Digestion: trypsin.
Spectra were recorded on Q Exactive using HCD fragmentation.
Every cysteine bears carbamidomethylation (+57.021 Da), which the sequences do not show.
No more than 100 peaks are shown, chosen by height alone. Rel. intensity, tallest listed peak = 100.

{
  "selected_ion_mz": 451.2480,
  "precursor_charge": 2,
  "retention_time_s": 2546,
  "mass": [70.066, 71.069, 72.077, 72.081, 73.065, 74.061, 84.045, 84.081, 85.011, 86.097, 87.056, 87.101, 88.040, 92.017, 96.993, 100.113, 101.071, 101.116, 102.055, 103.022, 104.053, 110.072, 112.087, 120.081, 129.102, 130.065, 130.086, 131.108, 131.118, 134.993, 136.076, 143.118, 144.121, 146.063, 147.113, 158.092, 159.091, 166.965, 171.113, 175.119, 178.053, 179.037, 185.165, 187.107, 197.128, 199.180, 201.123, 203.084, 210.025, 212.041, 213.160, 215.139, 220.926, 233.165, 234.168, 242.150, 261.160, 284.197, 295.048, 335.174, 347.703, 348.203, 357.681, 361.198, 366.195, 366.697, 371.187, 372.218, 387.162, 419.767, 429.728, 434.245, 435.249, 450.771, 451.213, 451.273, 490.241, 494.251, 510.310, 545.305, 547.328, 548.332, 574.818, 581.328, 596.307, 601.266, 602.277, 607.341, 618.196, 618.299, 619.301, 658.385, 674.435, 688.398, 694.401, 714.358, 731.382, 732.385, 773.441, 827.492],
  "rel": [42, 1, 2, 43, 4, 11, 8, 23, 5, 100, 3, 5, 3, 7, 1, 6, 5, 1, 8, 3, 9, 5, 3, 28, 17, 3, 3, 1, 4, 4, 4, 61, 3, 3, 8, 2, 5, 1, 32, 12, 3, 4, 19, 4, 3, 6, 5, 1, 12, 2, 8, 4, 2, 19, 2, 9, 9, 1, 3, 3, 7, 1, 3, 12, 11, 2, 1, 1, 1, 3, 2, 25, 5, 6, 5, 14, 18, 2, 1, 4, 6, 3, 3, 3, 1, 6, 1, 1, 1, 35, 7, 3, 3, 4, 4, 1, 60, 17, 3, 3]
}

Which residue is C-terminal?
R, that is, arginine.

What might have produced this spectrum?
AVLQEWR, probability 0.95

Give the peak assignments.
72.08  Imm-V
84.05  Imm-E-18
86.10  Imm-L/I
87.10  Imm-L/I iso1
101.07  Imm-Q
102.06  Imm-E
112.09  Imm-R-17
143.12  a2
144.12  a2 iso1
158.09  y1-17
159.09  Imm-W
171.11  b2
175.12  y1
185.17  internal VL-28
213.16  internal VL
242.15  internal LQ
284.20  b3
357.68  y5-17(2+)
361.20  y2
366.20  y5(2+)
366.70  y5(2+) iso1
490.24  y3
601.27  y4-17
618.30  y4
619.30  y4 iso1
714.36  y5-17
731.38  y5
732.39  y5 iso1

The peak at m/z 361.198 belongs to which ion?
The signal at m/z 361.198 corresponds to y2, namely the last 2 residues (WR), charge 1+.